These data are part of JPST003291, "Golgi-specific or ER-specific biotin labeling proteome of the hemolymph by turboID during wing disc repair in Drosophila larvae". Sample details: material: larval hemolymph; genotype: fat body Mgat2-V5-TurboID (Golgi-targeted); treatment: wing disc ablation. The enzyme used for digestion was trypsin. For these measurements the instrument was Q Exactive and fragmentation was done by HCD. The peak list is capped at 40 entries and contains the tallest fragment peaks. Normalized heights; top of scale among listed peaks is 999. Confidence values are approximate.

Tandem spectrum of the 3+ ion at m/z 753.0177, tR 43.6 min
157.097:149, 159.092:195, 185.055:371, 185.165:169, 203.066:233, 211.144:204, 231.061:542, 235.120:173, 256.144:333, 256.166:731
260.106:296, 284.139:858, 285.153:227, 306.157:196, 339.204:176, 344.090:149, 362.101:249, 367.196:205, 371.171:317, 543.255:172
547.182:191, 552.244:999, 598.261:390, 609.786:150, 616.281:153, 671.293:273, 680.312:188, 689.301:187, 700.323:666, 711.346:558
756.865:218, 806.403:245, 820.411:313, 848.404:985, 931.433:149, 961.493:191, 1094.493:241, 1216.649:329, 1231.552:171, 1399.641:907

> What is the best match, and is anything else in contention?
DDMQGVVLPAHYEIHPWSY, 99%

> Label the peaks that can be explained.
552.244 y4
1399.641 y11
284.139 PW internal
256.166 GVV internal
700.323 y11^2
711.346 PAHYEI internal
231.061 b2
598.261 PAHYE internal
256.144 PW-28 internal
371.171 PWS internal
260.106 MQ internal
671.293 y5-18
362.101 b3
806.403 y13^2
1094.493 y8
203.066 a2
285.153 QGV internal
756.865 y12^2
211.144 LP internal
306.157 PAH internal
159.092 imm. W
547.182 b5
689.301 y5
235.120 HP internal
543.255 HYEI internal
1231.552 y9
616.281 y9^2
344.090 b3-18
931.433 y7
157.097 GV internal

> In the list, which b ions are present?
b2, b3 and b5.